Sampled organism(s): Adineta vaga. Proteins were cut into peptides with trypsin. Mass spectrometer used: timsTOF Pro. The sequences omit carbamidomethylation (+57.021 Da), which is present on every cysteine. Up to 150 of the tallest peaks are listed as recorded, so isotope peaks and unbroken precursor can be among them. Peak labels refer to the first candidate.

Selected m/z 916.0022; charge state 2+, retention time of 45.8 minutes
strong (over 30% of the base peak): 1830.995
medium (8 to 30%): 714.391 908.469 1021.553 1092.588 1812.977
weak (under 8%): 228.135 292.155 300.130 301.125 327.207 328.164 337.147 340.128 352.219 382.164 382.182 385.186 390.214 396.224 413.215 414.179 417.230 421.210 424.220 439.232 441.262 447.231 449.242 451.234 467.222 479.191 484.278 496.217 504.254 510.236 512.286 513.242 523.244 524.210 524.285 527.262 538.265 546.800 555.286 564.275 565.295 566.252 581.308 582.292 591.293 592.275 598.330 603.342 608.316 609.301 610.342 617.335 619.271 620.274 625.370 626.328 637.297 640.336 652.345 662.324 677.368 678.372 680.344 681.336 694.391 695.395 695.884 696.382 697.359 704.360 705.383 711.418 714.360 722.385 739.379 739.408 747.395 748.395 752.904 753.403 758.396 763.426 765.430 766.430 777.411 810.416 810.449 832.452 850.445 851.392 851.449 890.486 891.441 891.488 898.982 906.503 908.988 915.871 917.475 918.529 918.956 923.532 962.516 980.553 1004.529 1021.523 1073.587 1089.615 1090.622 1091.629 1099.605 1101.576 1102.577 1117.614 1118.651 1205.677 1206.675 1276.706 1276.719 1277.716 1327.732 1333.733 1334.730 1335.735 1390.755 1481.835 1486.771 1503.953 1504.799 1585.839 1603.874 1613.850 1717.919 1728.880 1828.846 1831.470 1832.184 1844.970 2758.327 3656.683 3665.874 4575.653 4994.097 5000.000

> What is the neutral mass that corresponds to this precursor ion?
M = (m/z − 1.00728) × 2 = 1829.990 Da.

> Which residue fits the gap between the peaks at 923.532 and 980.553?
The gap is 57.021, which matches glycine (G), residue mass 57.021.

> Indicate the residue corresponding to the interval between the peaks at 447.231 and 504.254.
The residue matching the gap of 57.023 is glycine (G), residue mass 57.021.

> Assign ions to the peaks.
390.214 = y4; 447.231 = y5; 504.254 = y6; 617.335 = y7; 714.391 = y8; 908.469 = y10; 1021.553 = y11; 1092.588 = y12; 546.800 = y12²⁺; 1205.677 = y13; 603.342 = y13²⁺; 1276.719 = y14; 1333.733 = y15; 1390.755 = y16; 695.884 = y16²⁺; 1504.799 = y17; 752.904 = y17²⁺; 1603.874 = y18; 1717.919 = y19; 228.135 = b2; 327.207 = b3; 555.286 = b6; 626.328 = b7; 739.408 = b8; 810.449 = b9; 923.532 = b10; 980.553 = b11; 1117.614 = b12; 1585.839 = b18; 696.382 = y8-H2O; 697.359 = y8-NH3; 891.441 = y10-NH3; 1004.529 = y11-NH3; 850.445 = y19-H2O²⁺; 424.220 = b4-NH3; 538.265 = b6-NH3; 608.316 = b7-H2O; 609.301 = b7-NH3; 722.385 = b8-NH3; 906.503 = b10-NH3; 1099.605 = b12-H2O; 598.330 = a7; 711.418 = a8; 1089.615 = a12; 1830.995 = precursor; 300.130 = NGGA internal; 328.164 = NVN internal; 385.186 = NVNG internal; 753.403 = y17²⁺ iso1; 1090.622 = a12 iso1; 1091.629 = a12 iso2; 1277.716 = y14 iso1; 1334.730 = y15 iso1; 1335.735 = y15 iso2

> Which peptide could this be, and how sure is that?
LNVNGGAIALGHPLGGSGAR
Estimated probability: 0.99

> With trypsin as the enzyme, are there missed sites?
None were missed.

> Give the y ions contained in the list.
y4, y5, y6, y7, y8, y10, y11, y12, y13, y14, y15, y16, y17, y18 and y19.